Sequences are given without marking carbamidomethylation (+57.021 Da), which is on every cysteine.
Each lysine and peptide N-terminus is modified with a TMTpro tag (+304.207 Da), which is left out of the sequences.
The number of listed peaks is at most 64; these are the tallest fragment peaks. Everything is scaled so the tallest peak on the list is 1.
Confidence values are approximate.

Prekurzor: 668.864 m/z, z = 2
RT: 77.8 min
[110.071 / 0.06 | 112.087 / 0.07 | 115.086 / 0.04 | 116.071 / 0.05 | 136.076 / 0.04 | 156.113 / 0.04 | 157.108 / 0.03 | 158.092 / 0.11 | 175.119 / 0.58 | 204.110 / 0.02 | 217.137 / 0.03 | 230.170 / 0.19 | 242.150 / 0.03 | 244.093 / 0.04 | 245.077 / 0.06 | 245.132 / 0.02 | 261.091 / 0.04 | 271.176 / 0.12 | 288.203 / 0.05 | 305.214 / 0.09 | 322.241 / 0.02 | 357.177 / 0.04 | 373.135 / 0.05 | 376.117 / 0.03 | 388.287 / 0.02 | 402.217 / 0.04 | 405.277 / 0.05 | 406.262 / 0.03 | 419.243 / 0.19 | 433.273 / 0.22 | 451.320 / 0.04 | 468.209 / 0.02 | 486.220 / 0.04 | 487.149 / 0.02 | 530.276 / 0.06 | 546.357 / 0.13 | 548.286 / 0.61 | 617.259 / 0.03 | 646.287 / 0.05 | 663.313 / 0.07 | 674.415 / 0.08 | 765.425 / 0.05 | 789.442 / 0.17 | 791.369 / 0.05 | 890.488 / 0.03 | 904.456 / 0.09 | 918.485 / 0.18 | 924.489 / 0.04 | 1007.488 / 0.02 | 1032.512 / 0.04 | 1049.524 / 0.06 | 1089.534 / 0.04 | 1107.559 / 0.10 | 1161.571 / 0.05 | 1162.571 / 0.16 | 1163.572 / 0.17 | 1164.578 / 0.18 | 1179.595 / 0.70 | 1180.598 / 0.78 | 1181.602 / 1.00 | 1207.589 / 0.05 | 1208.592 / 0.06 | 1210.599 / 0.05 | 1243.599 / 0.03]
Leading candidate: QLQDEMLR
Estimated confidence: high
Matched intensity: 43% | Backbone bonds with an ion: 7 of 7 | Protein match: Prelamin-A/C (LMNA, P02545) | Protein's organism: Homo sapiens | Observed mass: 1335.713 Da
What each peak is:
112.09 imm(R-NH3)
157.11 y1-H2O
158.09 y1-NH3
175.12 y1
271.18 y2-NH3
288.20 y2
305.21 intact tag
357.18 LQD internal
373.14 QDE internal
376.12 DEM internal
402.22 y3-NH3
405.28 a1
419.24 y3
433.27 b1
486.22 LQDE internal
530.28 y4-H2O
546.36 b2
548.29 y4
646.29 y5-NH3
663.31 y5
674.42 b3
789.44 b4
791.37 y6
890.49 a5
904.46 y7
918.49 b5
1049.52 b6

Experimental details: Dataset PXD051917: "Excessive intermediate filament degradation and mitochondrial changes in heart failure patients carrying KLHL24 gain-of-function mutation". Origin (species): Homo sapiens. Digestion protease: trypsin. Setup: Orbitrap Exploris 480, HCD.